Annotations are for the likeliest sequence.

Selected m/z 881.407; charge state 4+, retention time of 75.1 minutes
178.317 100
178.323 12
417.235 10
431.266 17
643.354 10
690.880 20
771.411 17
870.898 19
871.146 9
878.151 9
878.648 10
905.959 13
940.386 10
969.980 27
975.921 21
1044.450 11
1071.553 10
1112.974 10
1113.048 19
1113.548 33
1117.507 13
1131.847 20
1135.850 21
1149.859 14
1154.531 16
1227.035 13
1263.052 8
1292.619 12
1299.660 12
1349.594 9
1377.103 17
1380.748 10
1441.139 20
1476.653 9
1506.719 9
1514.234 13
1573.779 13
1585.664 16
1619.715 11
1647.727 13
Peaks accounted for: {"z6": 643.354, "z7": 771.411, "c8": 940.386, "z18(2+)": 969.980, "c17(2+)": 975.921, "c18(2+)": 1044.450, "z11": 1071.553, "c19(2+)": 1112.974, "c31(3+)": 1131.847, "z31(3+)": 1135.850, "c21(2+)": 1227.035, "z24(2+)": 1292.619, "z13": 1299.660, "c25(2+)": 1377.103, "c26(2+)": 1441.139, "y28(2+)": 1514.234, "z15": 1573.779, "c14": 1585.664, "c30(2+)": 1647.727}
Interpretation: TSM[+15.9949]C[+57.0215]NALEEMGQTVEVHHHEVATAGQNEIGVK 0.85
Modified residues: oxidation on M3 and carbamidomethylation on C4
Formula: C144H232N44O53S3
Monoisotopic mass: 3521.5974 Da
Bond coverage: 12 of 31
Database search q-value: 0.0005

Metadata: Recorded for this sample: organism: Homo sapiens; method: Orbitrap Fusion Lumos, trypsin digest, EThcD. Proteolysis: trypsin. For these spectra the fragmentation method was EThcD.